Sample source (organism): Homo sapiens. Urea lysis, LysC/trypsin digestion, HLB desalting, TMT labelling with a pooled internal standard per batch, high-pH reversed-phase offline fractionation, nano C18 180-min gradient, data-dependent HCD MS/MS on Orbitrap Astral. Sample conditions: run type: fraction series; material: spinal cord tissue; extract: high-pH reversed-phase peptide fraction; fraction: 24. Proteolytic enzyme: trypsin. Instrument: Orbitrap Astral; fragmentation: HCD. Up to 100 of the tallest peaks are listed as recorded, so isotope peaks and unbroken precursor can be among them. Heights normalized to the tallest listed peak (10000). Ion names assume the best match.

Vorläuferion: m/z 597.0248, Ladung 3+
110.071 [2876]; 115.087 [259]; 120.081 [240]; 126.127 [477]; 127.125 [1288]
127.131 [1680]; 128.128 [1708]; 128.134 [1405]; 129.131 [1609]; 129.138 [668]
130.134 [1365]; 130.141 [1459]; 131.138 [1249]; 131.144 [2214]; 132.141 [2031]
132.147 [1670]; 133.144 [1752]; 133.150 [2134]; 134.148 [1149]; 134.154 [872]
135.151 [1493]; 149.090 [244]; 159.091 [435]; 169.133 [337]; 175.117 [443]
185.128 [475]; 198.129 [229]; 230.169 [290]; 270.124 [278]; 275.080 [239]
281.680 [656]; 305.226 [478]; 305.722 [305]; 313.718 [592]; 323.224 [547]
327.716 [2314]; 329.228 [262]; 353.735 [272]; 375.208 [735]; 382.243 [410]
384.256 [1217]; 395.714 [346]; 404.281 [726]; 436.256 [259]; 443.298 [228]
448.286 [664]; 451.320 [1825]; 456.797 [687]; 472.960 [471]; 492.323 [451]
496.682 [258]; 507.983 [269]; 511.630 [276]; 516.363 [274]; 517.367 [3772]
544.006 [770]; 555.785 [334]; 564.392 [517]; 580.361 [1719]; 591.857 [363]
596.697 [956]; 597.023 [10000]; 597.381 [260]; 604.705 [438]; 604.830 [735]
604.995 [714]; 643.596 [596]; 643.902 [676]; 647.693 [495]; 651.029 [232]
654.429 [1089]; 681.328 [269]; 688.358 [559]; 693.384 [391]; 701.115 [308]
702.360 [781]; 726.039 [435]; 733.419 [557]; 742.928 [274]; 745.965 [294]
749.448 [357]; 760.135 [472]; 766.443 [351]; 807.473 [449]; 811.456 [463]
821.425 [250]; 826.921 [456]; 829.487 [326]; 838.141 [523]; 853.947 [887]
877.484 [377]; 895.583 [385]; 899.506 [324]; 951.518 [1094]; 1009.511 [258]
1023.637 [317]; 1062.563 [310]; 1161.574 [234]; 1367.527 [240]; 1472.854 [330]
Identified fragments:
| m/z | ion |
|---|---|
| 451.320 | y1 +K(+304.21) |
| 580.361 | y2 +E |
| 766.443 | y3 +W |
| 951.518 | y5 +GQ |
| 693.384 | y9++ |
| 404.281 | b1 +(+304.21)-V |
| 517.367 | b2 +I |
| 654.429 | b3 +H |
| 327.716 | b3++ |
| 384.256 | b4++ +L |
| 895.583 | b6 +AG |
| 448.286 | b6++ |
| 1023.637 | b7 +Q |
| 281.680 | y2-H2O++ |
| 375.208 | y3-NH3++ |
| 877.484 | y4-NH3 |
| 597.023 | precursor+++ |
| 185.128 | int. LA |
| 110.071 | imm(H) |
| 159.091 | imm(W) |
| 126.127 | reporter ion |
| 127.125 | reporter ion |
| 127.131 | reporter ion |
| 128.128 | reporter ion |
| 128.134 | reporter ion |
| 129.131 | reporter ion |
| 129.138 | reporter ion |
| 130.134 | reporter ion |
| 130.141 | reporter ion |
| 131.138 | reporter ion |
| 131.144 | reporter ion |
| 132.141 | reporter ion |
| 132.147 | reporter ion |
| 133.144 | reporter ion |
| 133.150 | reporter ion |
| 134.148 | reporter ion |
| 134.154 | reporter ion |
| 135.151 | reporter ion |
Candidates:
  (+304.21)-VIHLAGQWEK(+304.21): 99%
Modified residues: a TMTpro tag on the N-terminus and a TMTpro tag on K10; Chemical formula: C71[13C]14H135N17[15N]4O20; Calculated mass: 1788.0543 Da; Precursor mass error: -1.0 ppm; Matched intensity: 69%; Backbone bonds with an ion: 9 of 9; Observed mass: 1788.053 Da